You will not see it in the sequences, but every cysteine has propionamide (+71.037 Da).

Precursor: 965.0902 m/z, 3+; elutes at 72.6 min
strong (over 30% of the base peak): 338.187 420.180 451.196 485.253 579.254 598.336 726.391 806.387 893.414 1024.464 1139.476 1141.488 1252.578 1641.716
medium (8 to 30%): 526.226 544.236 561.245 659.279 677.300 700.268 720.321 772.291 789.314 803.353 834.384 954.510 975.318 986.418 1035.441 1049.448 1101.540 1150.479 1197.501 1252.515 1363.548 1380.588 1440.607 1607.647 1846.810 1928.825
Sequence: EAQNTCAM(ox)LTTFNEIDMSNIQEM(ox)R (strong, 90%)
Chemical formula: C116H189N33O45S4
Theoretical neutral mass: 2892.2398 Da
Mass error: +3.1 ppm
Precursor neutral mass: 2892.249 Da
Residues the ladder does not order: E1-T5, C6-A7, M8-L9, T11-E14, N19-I20, E22-R24
Assignments: 451.20 = y3 +EM(ox)R, 579.25 = y4 +Q, 806.39 = y6 +NI, 893.41 = y7 +S, 1024.46 = y8 +M, 1139.48 = y9 +D, 1252.58 = y10 +I, 544.24 = b5, 789.31 = b7 +CA, 1049.45 = b9 +M(ox)L, 1150.48 = b10 +T, 1641.72 = b14, 561.25 = y4-H2O, 526.23 = b5-H2O, 700.27 = b6-H2O, 772.29 = b7-NH3, 1380.59 = b12-H2O

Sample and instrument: Organism of origin: Homo sapiens. Digestion of the proteins employed trypsin. Instrument for these spectra: timsTOF Pro.